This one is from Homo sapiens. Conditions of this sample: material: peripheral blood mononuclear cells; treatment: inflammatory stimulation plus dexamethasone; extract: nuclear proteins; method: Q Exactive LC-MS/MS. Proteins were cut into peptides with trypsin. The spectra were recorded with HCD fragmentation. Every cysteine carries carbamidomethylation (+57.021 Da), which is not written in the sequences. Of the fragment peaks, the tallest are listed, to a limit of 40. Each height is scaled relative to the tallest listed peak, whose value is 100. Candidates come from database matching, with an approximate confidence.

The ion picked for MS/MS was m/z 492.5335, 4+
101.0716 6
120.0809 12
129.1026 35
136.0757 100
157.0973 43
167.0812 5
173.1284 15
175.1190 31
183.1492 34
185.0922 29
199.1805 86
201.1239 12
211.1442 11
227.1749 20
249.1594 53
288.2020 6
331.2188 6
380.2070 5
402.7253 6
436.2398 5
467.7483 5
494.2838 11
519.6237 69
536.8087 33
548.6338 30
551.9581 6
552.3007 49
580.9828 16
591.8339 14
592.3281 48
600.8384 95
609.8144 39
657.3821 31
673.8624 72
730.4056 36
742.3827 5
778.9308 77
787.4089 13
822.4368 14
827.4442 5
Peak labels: {"y1": 175.1190, "y2": 331.2188, "y6++": 402.7253, "y9++": 552.3007, "y10++": 609.8144, "y11++": 673.8624, "y12++": 730.4056, "y13++": 778.9308, "y13+++": 519.6237, "y14+++": 548.6338, "y15+++": 580.9828, "b2": 227.1749, "a2": 199.1805, "internal PS-CO": 157.0973, "internal PS-H2O": 167.0812, "internal LP-CO": 183.1492, "internal PS": 185.0922, "internal LP": 211.1442}
Matches:
1. LLPSPLKDAVEVSTWRR (confidence 0.99)
Mods: none | Formula: C89H147N25O25 | Error: +2.5 ppm | Share of listed intensity explained: 55% | Bond coverage: 10 of 16 | Source protein: Integrator complex subunit 9 (INTS9, Q9NV88) | Protein positions: 164-180 | Order not fixed by the main ion series: A9-E11, V12-W15